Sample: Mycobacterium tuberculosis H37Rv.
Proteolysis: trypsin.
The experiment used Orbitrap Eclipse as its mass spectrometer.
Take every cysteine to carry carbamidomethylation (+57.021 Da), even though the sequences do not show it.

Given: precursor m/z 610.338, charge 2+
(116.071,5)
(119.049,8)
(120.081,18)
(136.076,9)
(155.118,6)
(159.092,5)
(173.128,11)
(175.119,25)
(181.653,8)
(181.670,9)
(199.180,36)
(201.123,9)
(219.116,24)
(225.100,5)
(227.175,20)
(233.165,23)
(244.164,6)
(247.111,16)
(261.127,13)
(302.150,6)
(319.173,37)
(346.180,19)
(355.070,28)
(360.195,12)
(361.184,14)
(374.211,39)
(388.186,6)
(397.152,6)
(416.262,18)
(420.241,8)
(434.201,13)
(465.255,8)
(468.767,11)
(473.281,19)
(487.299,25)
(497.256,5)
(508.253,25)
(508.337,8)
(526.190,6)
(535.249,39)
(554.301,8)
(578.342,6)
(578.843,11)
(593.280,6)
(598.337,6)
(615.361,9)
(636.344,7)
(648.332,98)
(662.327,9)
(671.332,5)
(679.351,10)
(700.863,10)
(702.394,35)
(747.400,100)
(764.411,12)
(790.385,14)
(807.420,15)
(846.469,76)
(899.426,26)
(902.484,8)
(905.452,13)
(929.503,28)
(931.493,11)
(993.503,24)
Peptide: LLM(ox)VVITDSGR
Chance of being right: 0.99
Matched intensity: 57%
Bond coverage: 8 of 10
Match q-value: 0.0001
From protein: Heat-inducible transcription repressor HrcA (hrcA, P9WMK3)
Residues: 148-158
Taxon: Mycobacterium tuberculosis
Observed mass: 1218.661 Da
Stretches of unproven order: S9-G10
Peak assignments: y1 = 175.119 | y3 = 319.173 | y4 = 434.201 | y5 = 535.249 | y6 = 648.332 | y7 = 747.400 | y8 = 846.469 | y9 = 993.503 | y9(2+) = 497.256 | b2 = 227.175 | b3 = 374.211 | b4 = 473.281 | y9-CH4SO = 929.503 | y9-CH4SO(2+) = 465.255 | a2 = 199.180 | p-CH4SO(2+) = 578.342 | internal M(ox)V-CO = 219.116 | internal M(ox)V = 247.111 | internal LM(ox) = 261.127 | internal M(ox)VV = 346.180 | internal LM(ox)V = 360.195